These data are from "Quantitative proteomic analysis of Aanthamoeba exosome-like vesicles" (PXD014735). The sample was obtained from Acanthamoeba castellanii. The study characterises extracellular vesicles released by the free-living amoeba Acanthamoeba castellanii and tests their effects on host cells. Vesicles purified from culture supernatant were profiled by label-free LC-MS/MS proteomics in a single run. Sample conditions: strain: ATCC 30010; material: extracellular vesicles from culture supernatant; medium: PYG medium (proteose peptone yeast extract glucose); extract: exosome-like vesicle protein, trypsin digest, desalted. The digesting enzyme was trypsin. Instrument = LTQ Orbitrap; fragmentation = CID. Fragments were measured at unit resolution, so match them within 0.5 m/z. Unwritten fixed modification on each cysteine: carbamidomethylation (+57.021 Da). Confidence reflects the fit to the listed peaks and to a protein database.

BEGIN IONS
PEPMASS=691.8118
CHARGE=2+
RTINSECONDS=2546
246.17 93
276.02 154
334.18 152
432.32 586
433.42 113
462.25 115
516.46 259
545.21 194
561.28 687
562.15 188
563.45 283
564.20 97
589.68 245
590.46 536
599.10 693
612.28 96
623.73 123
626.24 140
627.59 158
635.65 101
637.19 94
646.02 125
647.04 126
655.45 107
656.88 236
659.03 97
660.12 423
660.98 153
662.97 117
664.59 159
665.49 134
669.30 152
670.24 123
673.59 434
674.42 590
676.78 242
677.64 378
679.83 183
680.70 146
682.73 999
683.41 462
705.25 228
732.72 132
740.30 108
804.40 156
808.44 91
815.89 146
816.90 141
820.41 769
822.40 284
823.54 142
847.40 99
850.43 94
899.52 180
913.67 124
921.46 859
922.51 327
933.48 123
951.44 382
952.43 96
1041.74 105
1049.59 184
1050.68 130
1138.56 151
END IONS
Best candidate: ADFQTCVEWAR (99%)
Modifications: only the fixed ones; Formula: C60H87N17O19S; Precursor error: +0.4 ppm; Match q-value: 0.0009; Taxon: Acanthamoeba castellanii; Measured neutral mass: 1381.609 Da; Order not fixed by the main ion series: A1-D2, C6-V7, A10-R11
Marked peaks:
y2 246.17
b3 334.18
y3 432.32
y3 iso1 433.42
b4 462.25
b5-H2O 545.21
y4 561.28
y4 iso1 562.15
y9²⁺ 599.10
p-H2O²⁺ 682.73
b6-H2O 705.25
b7-H2O 804.40
y6 820.41
b7 822.40
b7 iso1 823.54
y7 921.46
y7 iso1 922.51
b8-H2O 933.48
b8 951.44
b8 iso1 952.43
y8 1049.59
y8 iso1 1050.68